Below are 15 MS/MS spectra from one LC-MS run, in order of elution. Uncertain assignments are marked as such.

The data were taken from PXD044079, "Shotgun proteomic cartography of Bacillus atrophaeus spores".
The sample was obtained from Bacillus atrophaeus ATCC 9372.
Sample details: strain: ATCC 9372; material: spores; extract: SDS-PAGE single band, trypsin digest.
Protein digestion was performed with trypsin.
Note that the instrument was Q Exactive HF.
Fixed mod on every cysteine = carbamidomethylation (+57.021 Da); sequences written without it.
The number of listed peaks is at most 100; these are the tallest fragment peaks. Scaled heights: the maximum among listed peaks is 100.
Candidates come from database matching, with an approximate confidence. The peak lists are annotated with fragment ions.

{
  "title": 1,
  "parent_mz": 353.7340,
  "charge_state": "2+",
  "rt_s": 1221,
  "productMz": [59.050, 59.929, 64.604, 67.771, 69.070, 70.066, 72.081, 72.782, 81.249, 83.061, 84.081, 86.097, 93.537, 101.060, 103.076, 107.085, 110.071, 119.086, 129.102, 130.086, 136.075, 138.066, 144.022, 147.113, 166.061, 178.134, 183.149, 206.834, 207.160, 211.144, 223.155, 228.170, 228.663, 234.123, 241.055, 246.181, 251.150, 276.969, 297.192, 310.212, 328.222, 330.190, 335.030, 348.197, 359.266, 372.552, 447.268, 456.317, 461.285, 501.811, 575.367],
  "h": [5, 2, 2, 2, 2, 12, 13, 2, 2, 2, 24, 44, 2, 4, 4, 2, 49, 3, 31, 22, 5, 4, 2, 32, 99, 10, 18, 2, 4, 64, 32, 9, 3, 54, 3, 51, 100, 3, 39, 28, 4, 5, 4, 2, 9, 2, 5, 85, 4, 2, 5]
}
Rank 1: unidentified
Measured neutral mass: 705.453 Da

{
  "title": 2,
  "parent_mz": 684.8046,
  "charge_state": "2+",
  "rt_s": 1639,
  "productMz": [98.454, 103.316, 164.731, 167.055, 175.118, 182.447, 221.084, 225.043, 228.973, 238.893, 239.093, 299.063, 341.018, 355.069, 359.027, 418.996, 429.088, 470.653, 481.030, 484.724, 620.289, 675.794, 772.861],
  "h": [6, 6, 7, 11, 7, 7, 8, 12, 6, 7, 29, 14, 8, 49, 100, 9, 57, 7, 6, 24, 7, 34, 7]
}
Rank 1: unassigned
Measured neutral mass: 1367.595 Da

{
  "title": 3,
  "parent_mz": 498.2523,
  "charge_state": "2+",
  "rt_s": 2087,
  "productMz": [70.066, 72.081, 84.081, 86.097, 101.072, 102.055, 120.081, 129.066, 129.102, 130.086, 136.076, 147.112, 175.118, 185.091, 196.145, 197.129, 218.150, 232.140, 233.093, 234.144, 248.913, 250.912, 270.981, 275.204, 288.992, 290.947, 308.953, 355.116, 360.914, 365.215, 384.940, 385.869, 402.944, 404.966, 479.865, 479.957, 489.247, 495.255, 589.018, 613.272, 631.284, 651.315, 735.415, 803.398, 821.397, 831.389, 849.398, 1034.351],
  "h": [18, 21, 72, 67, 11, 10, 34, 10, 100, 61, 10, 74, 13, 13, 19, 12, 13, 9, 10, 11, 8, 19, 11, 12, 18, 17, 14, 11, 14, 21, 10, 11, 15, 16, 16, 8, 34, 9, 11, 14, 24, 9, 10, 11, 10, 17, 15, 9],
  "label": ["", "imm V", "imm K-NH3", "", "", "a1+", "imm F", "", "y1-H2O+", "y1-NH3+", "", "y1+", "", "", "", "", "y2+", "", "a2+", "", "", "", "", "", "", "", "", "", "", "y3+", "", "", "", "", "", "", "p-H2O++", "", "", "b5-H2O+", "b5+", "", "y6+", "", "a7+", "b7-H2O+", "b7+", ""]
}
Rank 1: EMVRDFAK
Confidence in the match: favoured
Other possibilities: none in contention
Measured neutral mass: 994.490 Da

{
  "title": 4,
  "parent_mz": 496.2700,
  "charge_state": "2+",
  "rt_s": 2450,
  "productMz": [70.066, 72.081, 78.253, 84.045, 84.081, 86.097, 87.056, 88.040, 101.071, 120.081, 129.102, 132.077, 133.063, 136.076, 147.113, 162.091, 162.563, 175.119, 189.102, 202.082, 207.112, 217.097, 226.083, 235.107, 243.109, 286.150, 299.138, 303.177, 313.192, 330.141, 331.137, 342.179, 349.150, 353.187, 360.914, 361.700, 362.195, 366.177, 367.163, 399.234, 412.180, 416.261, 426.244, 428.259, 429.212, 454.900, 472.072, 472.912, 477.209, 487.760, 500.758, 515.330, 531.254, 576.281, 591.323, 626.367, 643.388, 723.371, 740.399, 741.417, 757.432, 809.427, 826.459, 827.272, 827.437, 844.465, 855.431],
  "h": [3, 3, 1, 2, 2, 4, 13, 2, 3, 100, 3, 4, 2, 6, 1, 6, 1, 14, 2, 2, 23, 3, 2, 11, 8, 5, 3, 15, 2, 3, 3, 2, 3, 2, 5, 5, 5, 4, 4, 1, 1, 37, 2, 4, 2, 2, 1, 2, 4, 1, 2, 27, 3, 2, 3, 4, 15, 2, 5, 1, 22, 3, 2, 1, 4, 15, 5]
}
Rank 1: unassigned
Measured neutral mass: 990.525 Da

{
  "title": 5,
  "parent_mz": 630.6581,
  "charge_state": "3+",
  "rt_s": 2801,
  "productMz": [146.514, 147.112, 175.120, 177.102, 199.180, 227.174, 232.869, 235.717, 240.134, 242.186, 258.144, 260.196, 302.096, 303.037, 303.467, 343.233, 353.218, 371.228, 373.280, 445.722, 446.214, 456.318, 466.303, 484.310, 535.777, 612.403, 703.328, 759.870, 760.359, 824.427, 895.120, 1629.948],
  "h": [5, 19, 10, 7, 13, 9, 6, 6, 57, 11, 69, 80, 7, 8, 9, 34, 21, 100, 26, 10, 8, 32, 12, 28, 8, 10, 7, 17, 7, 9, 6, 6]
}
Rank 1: no peptide assigned
Measured neutral mass: 1888.952 Da

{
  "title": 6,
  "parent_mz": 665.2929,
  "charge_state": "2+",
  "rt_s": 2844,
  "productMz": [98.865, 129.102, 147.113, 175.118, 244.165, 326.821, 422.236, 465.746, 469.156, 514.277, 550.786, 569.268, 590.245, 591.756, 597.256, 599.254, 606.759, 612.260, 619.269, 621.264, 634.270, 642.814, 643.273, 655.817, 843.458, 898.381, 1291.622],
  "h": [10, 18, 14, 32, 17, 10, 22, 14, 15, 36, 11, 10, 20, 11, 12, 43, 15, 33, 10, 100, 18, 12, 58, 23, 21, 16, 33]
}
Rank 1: no confident match
Measured neutral mass: 1328.571 Da

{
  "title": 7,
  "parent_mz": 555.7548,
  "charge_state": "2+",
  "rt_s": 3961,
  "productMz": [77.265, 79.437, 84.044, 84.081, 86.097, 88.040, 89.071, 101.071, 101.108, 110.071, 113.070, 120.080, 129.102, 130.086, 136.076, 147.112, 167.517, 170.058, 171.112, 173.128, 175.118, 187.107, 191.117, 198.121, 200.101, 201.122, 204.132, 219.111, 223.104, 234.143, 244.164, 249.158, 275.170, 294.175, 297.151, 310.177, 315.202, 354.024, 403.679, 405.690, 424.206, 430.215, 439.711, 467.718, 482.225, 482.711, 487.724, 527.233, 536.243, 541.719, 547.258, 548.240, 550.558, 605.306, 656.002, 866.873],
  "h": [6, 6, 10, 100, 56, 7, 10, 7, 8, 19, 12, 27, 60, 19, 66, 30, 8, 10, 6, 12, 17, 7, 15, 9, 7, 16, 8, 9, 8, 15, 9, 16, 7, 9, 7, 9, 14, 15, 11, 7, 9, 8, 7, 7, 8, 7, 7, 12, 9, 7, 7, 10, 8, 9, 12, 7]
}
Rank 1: unidentified
Measured neutral mass: 1109.495 Da

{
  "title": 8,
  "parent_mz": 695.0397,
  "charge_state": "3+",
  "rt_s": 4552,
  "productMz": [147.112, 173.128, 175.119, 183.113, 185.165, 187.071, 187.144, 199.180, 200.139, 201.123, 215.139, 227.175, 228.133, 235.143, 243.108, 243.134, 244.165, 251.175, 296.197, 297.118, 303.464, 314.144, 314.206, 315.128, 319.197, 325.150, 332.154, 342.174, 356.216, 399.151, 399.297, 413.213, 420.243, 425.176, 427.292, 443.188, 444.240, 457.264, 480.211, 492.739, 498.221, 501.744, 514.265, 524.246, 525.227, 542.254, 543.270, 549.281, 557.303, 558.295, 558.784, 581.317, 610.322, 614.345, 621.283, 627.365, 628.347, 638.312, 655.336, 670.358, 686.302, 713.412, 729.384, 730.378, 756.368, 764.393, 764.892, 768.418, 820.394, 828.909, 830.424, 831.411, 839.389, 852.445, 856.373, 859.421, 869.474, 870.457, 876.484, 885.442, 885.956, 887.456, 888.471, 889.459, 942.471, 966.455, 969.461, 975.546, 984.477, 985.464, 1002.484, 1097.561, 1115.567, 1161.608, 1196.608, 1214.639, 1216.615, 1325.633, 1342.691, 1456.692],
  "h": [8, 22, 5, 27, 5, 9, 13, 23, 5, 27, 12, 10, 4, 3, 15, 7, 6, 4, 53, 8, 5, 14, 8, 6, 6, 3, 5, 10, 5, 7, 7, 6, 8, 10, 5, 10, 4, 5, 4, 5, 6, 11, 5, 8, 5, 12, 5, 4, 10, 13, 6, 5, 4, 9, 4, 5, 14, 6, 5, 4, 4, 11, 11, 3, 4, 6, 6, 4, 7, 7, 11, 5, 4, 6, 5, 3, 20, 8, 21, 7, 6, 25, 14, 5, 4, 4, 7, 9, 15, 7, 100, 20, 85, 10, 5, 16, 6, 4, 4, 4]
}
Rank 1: not identified
Measured neutral mass: 2082.097 Da

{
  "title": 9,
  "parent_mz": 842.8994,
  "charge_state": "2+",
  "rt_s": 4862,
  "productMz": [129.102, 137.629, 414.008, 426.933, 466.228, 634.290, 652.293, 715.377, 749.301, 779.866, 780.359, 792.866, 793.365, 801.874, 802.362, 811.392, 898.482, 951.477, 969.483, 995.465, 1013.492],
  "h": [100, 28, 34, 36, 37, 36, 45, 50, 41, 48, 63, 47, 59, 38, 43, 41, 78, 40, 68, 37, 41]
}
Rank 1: none found
Measured neutral mass: 1683.784 Da

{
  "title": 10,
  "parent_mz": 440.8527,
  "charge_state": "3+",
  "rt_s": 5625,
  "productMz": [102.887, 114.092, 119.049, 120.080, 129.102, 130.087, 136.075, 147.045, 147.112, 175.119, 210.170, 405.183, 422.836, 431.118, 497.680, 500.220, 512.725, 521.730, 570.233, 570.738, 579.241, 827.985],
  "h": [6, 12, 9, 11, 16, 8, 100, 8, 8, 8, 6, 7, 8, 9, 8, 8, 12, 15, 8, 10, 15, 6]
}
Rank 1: none found
Measured neutral mass: 1319.536 Da

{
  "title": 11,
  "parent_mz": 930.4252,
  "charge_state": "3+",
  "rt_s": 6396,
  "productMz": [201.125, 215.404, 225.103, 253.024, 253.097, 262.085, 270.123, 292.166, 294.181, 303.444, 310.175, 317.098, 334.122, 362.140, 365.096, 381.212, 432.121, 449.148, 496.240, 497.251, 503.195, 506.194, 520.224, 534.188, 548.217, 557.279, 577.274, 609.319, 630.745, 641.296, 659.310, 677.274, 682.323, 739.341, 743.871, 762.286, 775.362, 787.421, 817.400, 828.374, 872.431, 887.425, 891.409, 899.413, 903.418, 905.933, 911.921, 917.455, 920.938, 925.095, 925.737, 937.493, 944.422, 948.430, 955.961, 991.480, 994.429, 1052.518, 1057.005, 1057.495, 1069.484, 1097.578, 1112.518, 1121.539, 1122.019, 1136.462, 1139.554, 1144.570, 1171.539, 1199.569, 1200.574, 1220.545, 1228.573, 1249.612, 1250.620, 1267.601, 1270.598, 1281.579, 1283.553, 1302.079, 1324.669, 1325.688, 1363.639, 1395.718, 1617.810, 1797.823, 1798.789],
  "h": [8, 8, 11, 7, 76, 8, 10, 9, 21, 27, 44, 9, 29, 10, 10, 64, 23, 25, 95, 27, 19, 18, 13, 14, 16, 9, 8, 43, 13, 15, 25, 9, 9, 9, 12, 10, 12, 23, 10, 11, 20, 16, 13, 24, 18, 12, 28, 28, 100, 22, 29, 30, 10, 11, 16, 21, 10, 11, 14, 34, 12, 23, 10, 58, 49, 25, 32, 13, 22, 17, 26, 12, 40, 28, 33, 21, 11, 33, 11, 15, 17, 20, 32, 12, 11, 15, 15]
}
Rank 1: unknown
Measured neutral mass: 2788.254 Da

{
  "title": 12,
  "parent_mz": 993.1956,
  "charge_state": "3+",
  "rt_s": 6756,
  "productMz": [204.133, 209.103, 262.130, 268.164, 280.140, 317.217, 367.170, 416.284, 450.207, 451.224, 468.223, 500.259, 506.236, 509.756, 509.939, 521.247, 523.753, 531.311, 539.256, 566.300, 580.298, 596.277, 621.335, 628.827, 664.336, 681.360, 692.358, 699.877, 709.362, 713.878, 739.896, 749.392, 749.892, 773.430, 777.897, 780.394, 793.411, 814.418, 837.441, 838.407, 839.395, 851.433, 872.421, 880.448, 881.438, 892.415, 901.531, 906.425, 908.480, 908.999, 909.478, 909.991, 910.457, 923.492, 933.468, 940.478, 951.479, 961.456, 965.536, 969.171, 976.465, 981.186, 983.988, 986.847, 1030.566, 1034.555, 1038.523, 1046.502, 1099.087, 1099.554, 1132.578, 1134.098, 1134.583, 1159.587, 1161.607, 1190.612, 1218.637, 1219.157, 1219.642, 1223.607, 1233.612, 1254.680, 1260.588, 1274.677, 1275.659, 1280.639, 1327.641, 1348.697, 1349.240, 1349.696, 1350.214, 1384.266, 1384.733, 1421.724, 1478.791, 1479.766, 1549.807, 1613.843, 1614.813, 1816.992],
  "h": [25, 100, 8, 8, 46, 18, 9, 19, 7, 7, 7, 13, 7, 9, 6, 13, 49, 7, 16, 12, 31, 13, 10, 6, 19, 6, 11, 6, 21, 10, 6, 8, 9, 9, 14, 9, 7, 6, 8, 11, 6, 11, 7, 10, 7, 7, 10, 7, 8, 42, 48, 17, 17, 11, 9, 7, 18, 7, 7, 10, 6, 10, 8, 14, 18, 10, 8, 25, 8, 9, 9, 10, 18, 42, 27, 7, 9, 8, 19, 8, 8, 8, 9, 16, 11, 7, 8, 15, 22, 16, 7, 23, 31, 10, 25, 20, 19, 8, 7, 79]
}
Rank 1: unidentified
Measured neutral mass: 2976.565 Da

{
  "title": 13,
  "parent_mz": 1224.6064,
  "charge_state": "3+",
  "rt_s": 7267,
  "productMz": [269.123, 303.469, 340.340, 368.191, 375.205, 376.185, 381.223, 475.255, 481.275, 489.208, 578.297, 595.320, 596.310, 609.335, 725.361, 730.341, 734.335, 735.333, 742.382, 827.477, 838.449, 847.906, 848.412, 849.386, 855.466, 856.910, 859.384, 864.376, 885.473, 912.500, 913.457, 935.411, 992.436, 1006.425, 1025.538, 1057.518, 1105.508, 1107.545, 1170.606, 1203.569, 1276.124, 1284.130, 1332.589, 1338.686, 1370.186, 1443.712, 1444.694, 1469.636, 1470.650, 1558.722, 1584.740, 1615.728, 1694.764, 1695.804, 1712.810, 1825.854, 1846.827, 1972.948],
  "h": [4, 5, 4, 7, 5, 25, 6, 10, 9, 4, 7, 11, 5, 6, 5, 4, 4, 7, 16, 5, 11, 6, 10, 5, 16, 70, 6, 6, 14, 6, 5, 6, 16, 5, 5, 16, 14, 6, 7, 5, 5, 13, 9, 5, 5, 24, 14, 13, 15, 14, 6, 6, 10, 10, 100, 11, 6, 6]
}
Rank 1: unidentified
Measured neutral mass: 3670.797 Da

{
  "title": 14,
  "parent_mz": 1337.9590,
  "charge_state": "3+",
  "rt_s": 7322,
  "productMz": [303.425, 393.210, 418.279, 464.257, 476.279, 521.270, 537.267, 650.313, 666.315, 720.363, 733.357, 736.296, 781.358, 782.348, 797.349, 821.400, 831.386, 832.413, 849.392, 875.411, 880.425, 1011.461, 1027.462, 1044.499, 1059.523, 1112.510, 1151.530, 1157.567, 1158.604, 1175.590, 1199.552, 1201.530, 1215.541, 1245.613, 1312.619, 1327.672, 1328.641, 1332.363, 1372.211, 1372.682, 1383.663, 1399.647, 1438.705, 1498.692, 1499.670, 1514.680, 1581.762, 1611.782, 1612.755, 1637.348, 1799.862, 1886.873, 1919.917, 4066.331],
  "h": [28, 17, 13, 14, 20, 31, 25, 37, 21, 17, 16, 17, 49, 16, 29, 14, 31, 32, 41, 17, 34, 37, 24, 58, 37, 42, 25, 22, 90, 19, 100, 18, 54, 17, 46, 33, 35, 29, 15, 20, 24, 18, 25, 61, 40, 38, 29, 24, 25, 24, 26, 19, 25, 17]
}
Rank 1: unassigned
Measured neutral mass: 4010.855 Da

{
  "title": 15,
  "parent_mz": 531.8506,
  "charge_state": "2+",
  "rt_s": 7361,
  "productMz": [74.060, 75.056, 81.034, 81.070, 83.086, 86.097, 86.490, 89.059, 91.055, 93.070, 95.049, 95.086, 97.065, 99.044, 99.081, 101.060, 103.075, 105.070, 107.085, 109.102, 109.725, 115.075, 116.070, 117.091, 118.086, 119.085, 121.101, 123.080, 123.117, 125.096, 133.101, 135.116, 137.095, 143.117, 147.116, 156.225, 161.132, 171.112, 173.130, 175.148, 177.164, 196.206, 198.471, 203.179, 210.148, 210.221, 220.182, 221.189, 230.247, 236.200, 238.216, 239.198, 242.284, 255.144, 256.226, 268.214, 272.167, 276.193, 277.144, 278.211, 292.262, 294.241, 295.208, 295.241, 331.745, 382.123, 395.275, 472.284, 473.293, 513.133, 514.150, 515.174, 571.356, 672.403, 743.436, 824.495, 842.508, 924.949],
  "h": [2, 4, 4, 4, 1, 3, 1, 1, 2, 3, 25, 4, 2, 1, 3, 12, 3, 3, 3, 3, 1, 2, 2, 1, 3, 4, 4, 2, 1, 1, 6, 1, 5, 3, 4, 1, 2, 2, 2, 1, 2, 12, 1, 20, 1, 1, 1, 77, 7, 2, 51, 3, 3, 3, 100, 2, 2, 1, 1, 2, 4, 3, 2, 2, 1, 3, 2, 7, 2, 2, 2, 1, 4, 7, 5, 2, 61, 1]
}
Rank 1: no peptide assigned
Measured neutral mass: 1061.687 Da